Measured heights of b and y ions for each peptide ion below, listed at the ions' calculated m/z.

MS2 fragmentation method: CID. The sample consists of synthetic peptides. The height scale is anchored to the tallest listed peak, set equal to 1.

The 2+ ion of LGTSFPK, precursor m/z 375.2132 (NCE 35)
147.113: 0.03 y1+
171.113: 0.41 b2+
239.637: 0.01 y4++
244.166: 0.13 y2+
272.160: 0.14 b3+
290.160: 0.06 y5++
359.193: 0.02 b4+
391.234: 0.08 y3+
478.266: 0.26 y4+
506.261: 0.04 b5+
579.314: 1.00 y5+
603.314: 0.02 b6+
636.335: 0.82 y6+

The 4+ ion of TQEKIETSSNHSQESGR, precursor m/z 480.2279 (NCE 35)
160.090: 0.01 y3++
175.119: 0.01 y1+
230.114: 0.15 b2+
232.140: 0.01 y2+
244.129: 0.01 b4++
267.460: 0.01 y7+++
288.640: 0.01 y5++
300.671: 0.01 b5++
305.474: 0.01 y8+++
319.172: 0.04 y3+
332.156: 0.05 y6++
359.156: 0.02 b3+
363.495: 0.02 y10+++
365.193: 0.05 b6++
397.178: 0.03 y11+++
400.686: 0.03 y7++
415.716: 0.07 b7++
419.202: 0.06 b11+++
440.192: 0.02 y12+++
448.213: 0.18 b12+++
448.215: 0.18 y4+
457.707: 0.07 y8++
459.232: 0.07 b8++
487.251: 0.02 b4+
501.223: 0.08 y9++
502.748: 0.01 b9++
520.585: 0.07 y14+++
544.739: 0.21 y10++
559.770: 0.01 b10++
562.924: 0.01 b15+++
563.599: 1.00 y15+++
576.274: 0.06 y5+
595.263: 0.37 y11++
600.335: 0.38 b5+
606.286: 0.18 y16+++
628.299: 0.05 b11++
659.785: 0.08 y12++
663.306: 0.06 y6+
671.815: 0.04 b12++
716.327: 0.08 y13++
729.378: 0.02 b6+
735.845: 0.01 b13++
780.374: 0.01 y14++
800.365: 0.01 y7+
800.366: 0.01 b14++
830.425: 0.01 b7+
843.882: 0.01 b15++
872.393: 0.01 b16++
914.407: 0.01 y8+
1001.440: 0.01 y9+
1088.472: 0.01 y10+

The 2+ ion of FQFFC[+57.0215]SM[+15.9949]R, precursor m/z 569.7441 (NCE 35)
175.119: 0.01 y1+
276.134: 0.37 b2+
322.154: 0.01 y2+
358.646: 0.01 y5++
409.186: 0.06 y3+
423.203: 0.16 b3+
432.181: 0.03 y6++
496.210: 0.03 y7++
716.285: 0.29 y5+
730.302: 0.03 b5+
817.334: 0.01 b6+
863.354: 1.00 y6+
964.369: 0.01 b7+
991.412: 0.01 y7+

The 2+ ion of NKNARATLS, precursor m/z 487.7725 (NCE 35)
219.134: 0.06 y2+
243.145: 0.10 b2+
274.164: 0.02 y5++
292.667: 0.01 b5++
309.682: 0.01 y6++
320.182: 0.01 y3+
328.185: 0.02 b6++
357.188: 0.10 b3+
378.709: 0.10 b7++
391.219: 0.04 y4+
428.225: 0.03 b4+
430.751: 0.17 y8++
435.251: 1.00 b8++
547.320: 0.05 y5+
584.326: 0.04 b5+
618.357: 0.17 y6+
655.363: 0.03 b6+
732.400: 0.61 y7+
756.411: 0.08 b7+
860.495: 0.01 y8+
869.495: 0.04 b8+

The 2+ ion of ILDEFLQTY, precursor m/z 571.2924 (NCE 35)
182.081: 0.27 y1+
227.175: 0.08 b2+
283.129: 0.68 y2+
342.202: 0.07 b3+
411.187: 0.81 y3+
471.245: 0.25 b4+
524.271: 0.53 y4+
618.313: 0.50 b5+
671.340: 0.22 y5+
731.397: 1.00 b6+
800.383: 0.04 y6+
859.456: 0.74 b7+
915.409: 0.05 y7+
960.504: 0.43 b8+
1028.494: 0.01 y8+

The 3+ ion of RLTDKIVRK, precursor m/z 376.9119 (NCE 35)
147.113: 0.01 y1+
152.111: 0.01 y2++
186.124: 0.01 b3++
201.645: 0.01 y3++
258.187: 0.18 y4++
270.192: 0.03 b2+
303.214: 0.02 y2+
307.685: 0.01 b5++
322.234: 0.27 y5++
364.227: 0.10 b6++
371.240: 1.00 b3+
379.748: 0.01 y6++
402.282: 0.27 y3+
413.761: 0.01 b7++
486.267: 0.40 b4+
491.811: 0.08 b8++
515.366: 0.22 y4+
614.362: 0.13 b5+
643.461: 0.01 y5+
727.446: 0.01 b6+
758.488: 0.01 y6+
826.515: 0.01 b7+
859.536: 0.01 y7+

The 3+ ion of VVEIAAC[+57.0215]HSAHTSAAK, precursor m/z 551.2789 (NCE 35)
188.613: 0.01 y4++
199.144: 0.07 b2+
218.150: 0.01 y2+
239.137: 0.01 y5++
289.187: 0.01 y3+
307.666: 0.01 y6++
328.187: 0.04 b3+
343.185: 0.01 y7++
376.219: 0.01 y4+
386.701: 0.01 y8++
440.721: 0.01 b8++
441.271: 0.02 b4+
455.230: 0.01 y9++
477.267: 0.01 y5+
484.237: 0.01 b9++
512.308: 0.02 b5+
519.755: 0.01 b10++
535.246: 0.03 y10++
570.764: 0.05 y11++
583.345: 0.01 b6+
588.285: 0.01 b11++
606.283: 0.12 y12++
614.326: 0.01 y6+
662.825: 0.21 y13++
682.325: 0.01 b13++
685.363: 0.01 y7+
717.843: 0.01 b14++
727.346: 1.00 y14++
743.376: 0.01 b7+
753.362: 0.02 b15++
772.395: 0.01 y8+
776.880: 0.08 y15++
880.435: 0.01 b8+
909.454: 0.01 y9+
967.467: 0.01 b9+
1038.504: 0.01 b10+
1069.484: 0.01 y10+
1140.521: 0.01 y11+
1175.563: 0.01 b11+
1211.559: 0.01 y12+

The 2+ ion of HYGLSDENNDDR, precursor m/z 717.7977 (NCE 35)
290.146: 0.14 y2+
301.130: 0.39 b2+
337.151: 0.01 b6++
358.151: 0.04 b3+
405.173: 0.01 y3+
439.168: 0.01 y7++
471.235: 0.11 b4+
482.684: 0.01 y8++
515.715: 0.01 b9++
519.216: 0.03 y4+
539.226: 0.02 y9++
558.267: 0.02 b5+
567.737: 0.01 y10++
573.228: 0.01 b10++
633.259: 0.10 y5+
649.268: 0.20 y11++
673.294: 0.22 b6+
762.301: 0.23 y6+
802.337: 0.05 b7+
877.328: 0.11 y7+
916.380: 0.02 b8+
964.360: 0.36 y8+
1030.422: 0.02 b9+
1077.444: 0.10 y9+
1134.466: 1.00 y10+
1145.449: 0.22 b10+
1260.476: 0.11 b11+
1297.529: 0.21 y11+

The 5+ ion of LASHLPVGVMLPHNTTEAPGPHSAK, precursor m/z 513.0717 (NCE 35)
147.113: 0.01 y1+
148.085: 0.01 y4+++
153.095: 0.01 y3++
180.436: 0.01 y5+++
185.128: 0.04 b2+
199.443: 0.02 y6+++
205.113: 0.01 b4++
218.150: 0.01 y2+
231.794: 0.01 y7+++
261.655: 0.03 b5++
270.150: 0.01 y5++
272.160: 0.02 b3+
298.487: 0.01 y9+++
298.661: 0.01 y6++
305.182: 0.02 y3+
310.182: 0.06 b6++
332.170: 0.02 y10+++
347.188: 0.21 y7++
359.716: 0.11 b7++
365.852: 0.02 y11+++
382.706: 0.13 y8++
388.227: 0.09 b8++
409.219: 0.05 b4+
437.761: 0.19 b9++
442.241: 0.04 y4+
447.227: 0.13 y9++
449.553: 0.06 y13+++
451.588: 0.06 b13+++
481.904: 0.52 y14+++
489.603: 0.07 b14+++
497.751: 0.12 y10++
503.281: 0.19 b10++
519.599: 0.08 y15+++
522.303: 0.09 b5+
523.285: 0.04 b15+++
539.294: 0.07 y5+
548.275: 0.04 y11++
559.823: 0.07 b11++
563.279: 1.00 y16+++
596.302: 0.16 y17+++
596.315: 0.16 y6+
605.297: 0.10 y12++
608.350: 0.07 b12++
615.309: 0.98 y18+++
619.356: 0.04 b6+
623.661: 0.02 b18+++
648.332: 0.10 y19+++
656.012: 0.02 b19+++
673.826: 0.01 y13++
676.879: 0.03 b13++
680.683: 0.17 y20+++
693.368: 0.21 y7+
707.370: 0.01 b21+++
718.377: 0.11 y21+++
718.425: 0.11 b7+
722.352: 0.31 y14++
764.064: 0.06 y22+++
764.405: 0.06 y8+
775.446: 0.11 b8+
778.894: 0.05 y15++
782.067: 0.02 b23+++
784.424: 0.01 b15++
793.074: 0.01 y23+++
805.746: 0.01 b24+++
816.753: 0.01 y24+++
834.948: 0.01 b16++
844.415: 0.11 y16++
874.515: 0.04 b9+
893.448: 0.02 y9+
899.469: 0.02 b17++
922.460: 0.02 y18++
983.514: 0.01 b19++
994.495: 0.01 y10+
1005.555: 0.01 b10+
1020.520: 0.01 y20++
1095.543: 0.01 y11+
1118.639: 0.01 b11+

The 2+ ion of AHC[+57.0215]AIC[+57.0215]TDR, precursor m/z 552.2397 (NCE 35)
175.119: 0.04 y1+
209.103: 0.31 b2+
276.116: 0.01 y4++
290.146: 0.01 y2+
357.147: 0.01 b6++
369.134: 0.16 b3+
391.194: 0.04 y3+
407.670: 0.01 b7++
440.171: 0.07 b4+
448.192: 0.01 y7++
465.184: 0.01 b8++
516.721: 0.26 y8++
664.308: 0.15 y5+
713.286: 0.03 b6+
735.345: 0.29 y6+
814.333: 0.01 b7+
895.376: 1.00 y7+
929.360: 0.06 b8+